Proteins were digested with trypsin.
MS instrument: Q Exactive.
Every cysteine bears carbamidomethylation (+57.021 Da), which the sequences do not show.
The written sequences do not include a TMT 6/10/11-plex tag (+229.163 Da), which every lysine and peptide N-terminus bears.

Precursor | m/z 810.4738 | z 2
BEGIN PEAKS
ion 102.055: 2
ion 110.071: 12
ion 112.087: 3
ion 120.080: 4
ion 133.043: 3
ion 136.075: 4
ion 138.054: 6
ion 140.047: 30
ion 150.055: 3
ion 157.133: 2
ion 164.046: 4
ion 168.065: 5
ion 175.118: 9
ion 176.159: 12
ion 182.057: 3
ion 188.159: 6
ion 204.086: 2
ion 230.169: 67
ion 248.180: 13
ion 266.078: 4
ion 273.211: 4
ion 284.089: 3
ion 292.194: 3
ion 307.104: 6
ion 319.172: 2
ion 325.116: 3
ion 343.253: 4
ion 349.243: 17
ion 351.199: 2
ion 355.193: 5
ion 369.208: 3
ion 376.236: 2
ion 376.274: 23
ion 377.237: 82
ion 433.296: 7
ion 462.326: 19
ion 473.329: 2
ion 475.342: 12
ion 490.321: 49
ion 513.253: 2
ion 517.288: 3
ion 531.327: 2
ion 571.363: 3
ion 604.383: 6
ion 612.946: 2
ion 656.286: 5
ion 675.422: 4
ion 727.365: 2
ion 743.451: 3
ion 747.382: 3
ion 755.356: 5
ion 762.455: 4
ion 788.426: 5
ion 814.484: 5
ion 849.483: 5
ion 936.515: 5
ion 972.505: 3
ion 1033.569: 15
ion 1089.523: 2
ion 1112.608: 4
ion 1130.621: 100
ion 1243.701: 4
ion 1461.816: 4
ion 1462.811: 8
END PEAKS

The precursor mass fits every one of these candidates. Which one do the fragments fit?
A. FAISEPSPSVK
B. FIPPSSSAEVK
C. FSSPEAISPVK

Answer: B, FIPPSSSAEVK.

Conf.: almost certain
Ions assigned:
376.274,y1 +K
475.342,y2 +V
604.383,y3 +E
675.422,y4 +A
762.455,y5 +S
849.483,y6 +S
936.515,y7 +S
1033.569,y8 +P
517.288,y8 2+
1130.621,y9 +P
1243.701,y10 +I
377.237,b1 +F
490.321,b2 +I
1112.608,y9-H2O
349.243,a1
462.326,a2
102.055,imm(E)
120.080,imm(F)
230.169,intact tag